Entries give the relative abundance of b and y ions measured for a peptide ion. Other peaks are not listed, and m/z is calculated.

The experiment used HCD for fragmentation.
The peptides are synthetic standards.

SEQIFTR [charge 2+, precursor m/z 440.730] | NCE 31
175.119	0.236 (y1),
217.082	0.396 (b2),
268.663	0.013 (y4^2+),
276.167	0.234 (y2),
332.692	0.007 (y5^2+),
345.140	0.165 (b3),
423.235	0.750 (y3),
458.225	0.010 (b4),
536.319	0.687 (y4),
664.378	1.000 (y5),
793.420	0.026 (y6)

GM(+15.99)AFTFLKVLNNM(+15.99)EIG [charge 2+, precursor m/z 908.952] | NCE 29
189.123	0.119 (y2),
205.064	0.721 (b2),
276.101	1.000 (b3),
318.166	0.042 (y3),
423.170	0.235 (b4),
465.201	0.106 (y4),
524.217	0.213 (b5),
579.244	0.074 (y5),
671.286	0.157 (b6),
676.855	0.133 (b12^2+),
693.287	0.122 (y6),
750.373	0.316 (b13^2+),
784.370	0.277 (b7),
806.371	0.254 (y7),
814.894	0.257 (b14^2+),
871.436	0.033 (b15^2+),
905.440	0.030 (y8),
912.465	0.094 (b8),
1011.533	0.405 (b9),
1033.535	0.253 (y9),
1124.617	0.532 (b10),
1146.619	0.169 (y10),
1238.660	0.233 (b11),
1293.687	0.159 (y11),
1352.703	0.082 (b12),
1394.735	0.213 (y12),
1499.739	0.043 (b13),
1541.803	0.069 (y13),
1612.840	0.066 (y14)

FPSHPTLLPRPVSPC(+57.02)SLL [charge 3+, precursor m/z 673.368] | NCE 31
132.102	0.342 (y1),
235.113	0.019 (b4^2+),
245.128	0.061 (b2),
245.186	0.265 (y2),
332.160	0.013 (b3),
332.218	0.032 (y3),
334.164	0.012 (b6^2+),
390.706	0.031 (b7^2+),
447.248	0.110 (b8^2+),
469.219	0.425 (b4),
573.825	0.041 (b10^2+),
589.301	0.052 (y5),
667.320	0.018 (b6),
671.885	0.141 (b12^2+),
715.401	0.974 (b13^2+),
780.404	0.123 (b7),
843.943	0.345 (b15^2+),
872.455	0.035 (y8),
887.459	1.000 (b16^2+),
893.488	0.145 (b8),
944.001	0.310 (b17^2+),
1125.609	0.015 (y10)

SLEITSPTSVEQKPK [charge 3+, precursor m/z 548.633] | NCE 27
201.123	0.416 (b2),
244.166	0.085 (y2),
330.166	0.198 (b3),
372.261	0.029 (y3),
408.235	0.009 (y7^2+),
443.250	0.011 (b4),
500.319	0.029 (y4),
507.285	0.383 (y9^2+),
544.298	0.010 (b5),
550.801	0.303 (y10^2+),
601.325	0.476 (y11^2+),
629.362	0.073 (y5),
657.867	0.469 (y12^2+),
722.388	1.000 (y13^2+),
728.430	0.024 (y6),
815.462	0.084 (y7),
916.510	0.038 (y8),
1013.563	0.240 (y9),
1100.595	0.082 (y10),
1201.642	0.071 (y11)

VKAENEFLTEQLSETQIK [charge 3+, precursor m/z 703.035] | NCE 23
147.113	0.082 (y1),
228.171	0.045 (b2),
260.197	0.050 (y2),
299.208	0.005 (b3),
353.193	0.024 (y6^2+),
388.255	0.041 (y3),
409.735	0.053 (y7^2+),
428.250	0.019 (b4),
466.248	0.021 (b8^2+),
473.764	0.063 (y8^2+),
489.303	0.140 (y4),
516.772	0.083 (b9^2+),
538.285	0.032 (y9^2+),
542.293	0.012 (b5),
581.293	0.087 (b10^2+),
588.809	0.050 (y10^2+),
618.346	0.182 (y5),
645.322	0.266 (b11^2+),
671.336	0.082 (b6),
701.864	0.163 (b12^2+),
705.378	1.000 (y6),
718.885	0.006 (y12^2+),
745.380	0.045 (b13^2+),
809.902	0.021 (b14^2+),
818.462	0.436 (y7),
860.425	0.027 (b15^2+),
924.455	0.030 (b16^2+),
931.488	0.278 (b8),
946.520	0.222 (y8),
980.997	0.024 (b17^2+),
1032.536	0.130 (b9),
1075.563	0.086 (y9),
1161.579	0.100 (b10),
1176.611	0.082 (y10),
1289.637	0.104 (b11),
1402.721	0.007 (b12)

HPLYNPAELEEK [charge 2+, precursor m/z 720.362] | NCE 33
147.113	0.538 (y1),
235.119	1.000 (b2),
276.155	0.384 (y2),
348.203	0.113 (b3),
361.685	0.084 (b6^2+),
397.203	0.088 (b7^2+),
405.198	0.172 (y3),
465.232	0.092 (y8^2+),
511.266	0.116 (b4),
518.282	0.338 (y4),
625.309	0.199 (b5),
647.325	0.125 (y5),
651.832	0.342 (y11^2+),
793.399	0.090 (b7),
815.415	0.496 (y7),
922.442	0.227 (b8),
929.457	0.353 (y8),
1092.521	0.340 (y9),
1205.605	0.215 (y10),
1302.658	0.292 (y11)